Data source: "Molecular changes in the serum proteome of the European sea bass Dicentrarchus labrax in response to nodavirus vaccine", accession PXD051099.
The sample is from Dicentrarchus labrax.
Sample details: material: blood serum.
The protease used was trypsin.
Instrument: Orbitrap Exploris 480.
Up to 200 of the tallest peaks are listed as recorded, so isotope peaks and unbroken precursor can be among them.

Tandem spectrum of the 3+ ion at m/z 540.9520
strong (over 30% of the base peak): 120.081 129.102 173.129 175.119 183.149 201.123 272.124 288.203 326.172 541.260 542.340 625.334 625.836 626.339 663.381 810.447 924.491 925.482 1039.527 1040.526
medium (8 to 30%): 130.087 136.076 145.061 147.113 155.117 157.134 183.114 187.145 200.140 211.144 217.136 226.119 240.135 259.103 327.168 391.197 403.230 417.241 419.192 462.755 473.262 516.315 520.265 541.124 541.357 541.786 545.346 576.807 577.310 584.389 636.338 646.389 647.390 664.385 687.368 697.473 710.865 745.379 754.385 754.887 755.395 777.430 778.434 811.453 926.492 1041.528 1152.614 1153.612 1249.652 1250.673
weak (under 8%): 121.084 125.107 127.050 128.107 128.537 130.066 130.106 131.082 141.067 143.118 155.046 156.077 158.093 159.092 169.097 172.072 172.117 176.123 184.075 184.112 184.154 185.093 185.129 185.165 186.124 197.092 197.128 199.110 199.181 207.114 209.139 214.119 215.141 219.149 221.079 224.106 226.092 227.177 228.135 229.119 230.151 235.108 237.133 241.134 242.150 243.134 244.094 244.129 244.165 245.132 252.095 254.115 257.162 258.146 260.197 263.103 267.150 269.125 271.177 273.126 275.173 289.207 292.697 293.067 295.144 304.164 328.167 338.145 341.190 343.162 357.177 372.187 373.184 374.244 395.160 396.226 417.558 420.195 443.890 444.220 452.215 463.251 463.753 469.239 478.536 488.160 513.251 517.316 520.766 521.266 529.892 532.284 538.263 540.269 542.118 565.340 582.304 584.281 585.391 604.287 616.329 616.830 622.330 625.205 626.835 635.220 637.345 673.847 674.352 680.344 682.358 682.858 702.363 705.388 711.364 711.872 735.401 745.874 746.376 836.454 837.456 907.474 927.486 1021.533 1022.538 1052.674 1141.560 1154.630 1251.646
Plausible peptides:
* LSGNPLDFMTKLER: firm
Calculated monoisotopic mass: 1619.8341 Da
Error: +0.0 ppm
Bonds covered: 13 of 13
Protein match: LRRCT domain-containing protein (LOC127367924, A0A8C4H426)
Explained peaks: 120.081 immonium F | 121.084 immonium F 13C | 127.050 internal SG-H2O | 145.061 internal SG | 158.093 y1-NH3+ | 172.072 internal GN | 173.129 a2+ | 175.119 y1+ | 176.123 y1+ 13C | 183.114 b2-H2O+ | 183.149 internal PL-CO | 184.154 internal PL-CO 13C | 201.123 b2+ | 211.144 internal PL | 215.141 internal LE-CO | 229.119 internal LD | 230.151 a3+ | 235.108 internal DF-CO | 240.135 b3-H2O+ | 243.134 internal LE | 258.146 b3+ | 259.103 internal SGN | 263.103 internal DF | 269.125 internal GNP | 304.164 y2+ | 326.172 internal PLD | 372.187 b4+ | 417.241 y3+ | 452.215 b5-NH3+ | 462.755 y7++ | 469.239 b5+ | 520.265 y8++ | 520.766 y8++ 13C | 521.266 y8++ 13C2 | 545.346 y4+ | 576.807 y9++ | 577.310 y9++ 13C | 616.329 y10-H2O++ | 616.830 y10-H2O++ 13C | 625.334 y10++ | 625.836 y10++ 13C | 626.339 y10++ 13C2 | 646.389 y5+ | 647.390 y5+ 13C | 673.847 y11-NH3++ | 674.352 y11-NH3++ 13C | 682.358 y11++ | 682.858 y11++ 13C | 702.363 y12-NH3++ | 710.865 y12++ | 711.364 y12++ 13C | 711.872 y12++ 13C2 | 745.379 y13-H2O++ | 745.874 y13-H2O++ 13C | 746.376 y13-H2O++ 13C2 | 754.385 y13++ | 754.887 y13++ 13C | 755.395 y13++ 13C2 | 777.430 y6+ | 778.434 y6+ 13C | 907.474 y7-NH3+ | 924.491 y7+ | 1039.527 y8+ | 1040.526 y8+ 13C | 1041.528 y8+ 13C2 | 1152.614 y9+ | 1153.612 y9+ 13C | 1249.652 y10+